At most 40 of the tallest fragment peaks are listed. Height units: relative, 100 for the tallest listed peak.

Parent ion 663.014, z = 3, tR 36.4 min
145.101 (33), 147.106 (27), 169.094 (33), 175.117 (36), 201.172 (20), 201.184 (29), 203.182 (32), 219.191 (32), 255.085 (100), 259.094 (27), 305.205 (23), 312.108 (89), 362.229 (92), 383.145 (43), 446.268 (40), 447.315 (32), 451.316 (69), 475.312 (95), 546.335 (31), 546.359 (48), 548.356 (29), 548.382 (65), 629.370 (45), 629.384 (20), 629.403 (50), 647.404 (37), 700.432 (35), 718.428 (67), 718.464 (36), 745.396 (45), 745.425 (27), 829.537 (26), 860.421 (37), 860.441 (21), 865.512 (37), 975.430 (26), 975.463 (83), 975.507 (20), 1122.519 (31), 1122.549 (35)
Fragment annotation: y1 +R 175.117 | y4 +SLA 446.268 | y7 +NNA 745.396 | y8 +D 860.421 | y9 +N(deam) 975.463 | y10 +F 1122.519 | b1 +(itraq8)-G 362.229 | b2 +L 475.312 | b3 +A 546.359 | b4 +T 647.404 | b5 +A 718.428 | b6 +F 865.512 | b4-H2O 629.384 | b5-H2O 700.432 | a2 447.315
Possible peptides:
#1 (itraq8)-GLATAFFN(deam)DNNASLAR, near certain
Formula: C80[13C]7H135N24[15N]O28
Calculated mass: 1986.0114 Da
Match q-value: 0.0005

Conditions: The material is from Arachis hypogaea. Sample details: run type: fraction series; material: shell; extract: high-pH reversed-phase peptide fraction; itraq channels: mixed treatment conditions. Digestion enzyme: trypsin. The data come from TripleTOF 5600.